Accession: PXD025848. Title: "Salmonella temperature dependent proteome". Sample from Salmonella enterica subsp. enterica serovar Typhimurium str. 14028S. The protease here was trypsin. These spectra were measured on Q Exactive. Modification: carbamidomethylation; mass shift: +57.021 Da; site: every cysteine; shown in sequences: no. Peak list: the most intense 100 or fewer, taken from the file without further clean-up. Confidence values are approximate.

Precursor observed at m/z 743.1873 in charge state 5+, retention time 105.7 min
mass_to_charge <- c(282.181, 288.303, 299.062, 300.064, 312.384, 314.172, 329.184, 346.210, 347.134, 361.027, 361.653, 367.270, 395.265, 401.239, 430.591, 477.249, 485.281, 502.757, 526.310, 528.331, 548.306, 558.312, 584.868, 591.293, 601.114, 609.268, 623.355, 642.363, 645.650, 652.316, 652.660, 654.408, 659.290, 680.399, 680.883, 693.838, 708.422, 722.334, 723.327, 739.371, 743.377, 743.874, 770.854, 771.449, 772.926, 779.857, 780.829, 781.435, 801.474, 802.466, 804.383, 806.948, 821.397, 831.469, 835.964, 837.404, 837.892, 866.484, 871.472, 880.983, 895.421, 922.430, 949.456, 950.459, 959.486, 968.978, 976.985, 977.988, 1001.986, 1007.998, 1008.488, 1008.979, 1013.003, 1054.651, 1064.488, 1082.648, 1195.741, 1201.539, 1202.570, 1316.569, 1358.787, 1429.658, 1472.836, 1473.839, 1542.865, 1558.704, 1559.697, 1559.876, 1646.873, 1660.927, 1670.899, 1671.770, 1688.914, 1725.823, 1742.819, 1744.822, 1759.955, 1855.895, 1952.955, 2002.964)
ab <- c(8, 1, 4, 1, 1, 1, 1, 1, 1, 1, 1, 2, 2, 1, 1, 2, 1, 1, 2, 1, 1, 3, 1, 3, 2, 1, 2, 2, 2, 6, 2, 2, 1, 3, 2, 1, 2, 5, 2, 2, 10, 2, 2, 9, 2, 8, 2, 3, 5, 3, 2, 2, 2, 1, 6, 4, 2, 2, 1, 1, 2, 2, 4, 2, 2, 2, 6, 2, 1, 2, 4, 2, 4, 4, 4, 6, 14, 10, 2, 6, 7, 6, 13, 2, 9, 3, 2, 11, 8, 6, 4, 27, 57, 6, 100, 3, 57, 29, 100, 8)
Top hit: LRAANKFPAIIYGGSEAPIAIELDHDQVMNMQAK
Certainty: 99%
PTMs: none | Calculated mass: 3710.8913 Da | Matched intensity: 80% | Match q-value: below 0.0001
Marked peaks: [(346.210, "y3"), (477.249, "y4"), (591.293, "y5"), (722.334, "y6"), (821.397, "y7"), (949.456, "y8"), (1064.488, "y9"), (1201.539, "y10"), (1316.569, "y11"), (1429.658, "y12"), (1558.704, "y13"), (779.857, "y13^2"), (1671.770, "y14"), (1742.819, "y15"), (1855.895, "y16"), (1952.955, "y17"), (976.985, "y17^2"), (526.310, "b5"), (654.408, "b6"), (801.474, "b7"), (401.239, "b7^2"), (485.281, "b9^2"), (1082.648, "b10"), (1195.741, "b11"), (1358.787, "b12"), (708.422, "b13^2"), (1472.836, "b14"), (1559.876, "b15"), (1688.914, "b16"), (1759.955, "b17"), (329.184, "y3-17"), (804.383, "y7-17"), (770.854, "y13-18^2"), (1542.865, "b15-17"), (1670.899, "b16-18"), (835.964, "b16-18^2"), (871.472, "b17-18^2"), (1054.651, "a10"), (1660.927, "a16"), (282.181, "int. PAI"), (314.172, "int. AIE"), (395.265, "int. PAII"), (950.459, "y8 isotope"), (1473.839, "b14 isotope"), (1559.697, "y13 isotope")]